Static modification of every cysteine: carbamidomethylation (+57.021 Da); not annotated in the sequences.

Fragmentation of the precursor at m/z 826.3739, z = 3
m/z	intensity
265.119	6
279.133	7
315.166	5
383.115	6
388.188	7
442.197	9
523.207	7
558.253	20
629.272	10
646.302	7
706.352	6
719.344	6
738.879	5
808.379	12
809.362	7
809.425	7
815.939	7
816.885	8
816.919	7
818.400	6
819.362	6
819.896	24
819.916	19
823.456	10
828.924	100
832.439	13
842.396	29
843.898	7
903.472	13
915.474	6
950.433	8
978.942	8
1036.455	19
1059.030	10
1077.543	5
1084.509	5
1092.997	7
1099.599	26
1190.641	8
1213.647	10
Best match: EYLDGSEPTNFM(ox)YPSAVEHFK - 0.90
Modifications: oxidation on M12 | Formula: C112H157N25O37S | Monoisotopic mass: 2476.0893 Da | Precursor error: +4.3 ppm | Observed mass: 2476.100 Da | Residues the ladder does not order: E1-Y2, S6-E7, P8-M12, Y13-K21
Assigned peaks: {"1077.543": "y9", "842.396": "y14(2+)", "950.433": "y16(2+)", "978.942": "y17(2+)", "1036.455": "y18(2+)", "1092.997": "y19(2+)", "388.188": "b3-H2O", "265.119": "a2"}

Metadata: Sample origin: Arabidopsis thaliana. Sample conditions: extract: IgG bead affinity purification, in-gel tryptic digest. Enzymatic digestion was performed using trypsin. Acquired on maXis.